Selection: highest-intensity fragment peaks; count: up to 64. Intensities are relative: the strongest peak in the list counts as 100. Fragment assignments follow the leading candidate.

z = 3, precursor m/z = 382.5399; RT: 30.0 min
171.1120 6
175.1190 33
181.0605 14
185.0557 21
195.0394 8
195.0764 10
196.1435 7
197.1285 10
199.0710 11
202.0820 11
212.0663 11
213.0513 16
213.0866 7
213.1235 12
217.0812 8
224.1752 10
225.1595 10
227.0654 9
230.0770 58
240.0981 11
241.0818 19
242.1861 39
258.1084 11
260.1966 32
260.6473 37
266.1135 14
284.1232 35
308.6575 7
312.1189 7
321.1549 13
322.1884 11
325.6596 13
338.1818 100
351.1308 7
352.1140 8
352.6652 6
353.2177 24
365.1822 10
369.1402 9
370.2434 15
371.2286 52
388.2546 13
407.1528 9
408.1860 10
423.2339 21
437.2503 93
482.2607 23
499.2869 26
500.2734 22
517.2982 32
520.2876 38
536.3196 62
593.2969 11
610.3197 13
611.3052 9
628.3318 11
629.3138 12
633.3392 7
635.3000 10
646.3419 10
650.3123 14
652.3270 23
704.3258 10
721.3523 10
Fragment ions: 224.1752 -> b(2)-H2O | 225.1595 -> b(2)-NH3 | 242.1861 -> b(2) | 260.1966 -> y(2) | 353.2177 -> b(3)-H2O | 370.2434 -> y(3)-H2O | 371.2286 -> b(3) | 388.2546 -> y(3) | 482.2607 -> b(4)-H2O | 499.2869 -> y(4)-H2O | 500.2734 -> b(4) | 517.2982 -> y(4) | 611.3052 -> b(5)-H2O | 628.3318 -> y(5)-H2O | 629.3138 -> b(5) | 646.3419 -> y(5)
ID: KLEEEEQIK
Confidence: firm, 99%
Elemental formula: C49H84N12O19
Calculated monoisotopic mass: 1144.5976 Da
Mass error: +0.3 ppm
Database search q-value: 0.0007
Protein match: Succinyl-CoA ligase beta subunit (sucC1, O67330)
Taxon: Aquifex aeolicus
Observed mass: 1144.598 Da
Order not fixed by the main ion series: K1-L2, I8-K9

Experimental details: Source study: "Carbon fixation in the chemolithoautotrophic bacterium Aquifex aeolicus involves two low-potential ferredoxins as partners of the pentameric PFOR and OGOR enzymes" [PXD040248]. This sample is of Aquifex aeolicus origin. Cells lysed, total soluble and membrane proteins solubilised in 5% SDS, trypsin digested on S-Trap micro columns; nano-LC C18 (EASY-spray) on Q Exactive Plus, top-10 data-dependent acquisition, Proteome Discoverer/Sequest search. Cleaved with trypsin. Method used for fragmentation: HCD.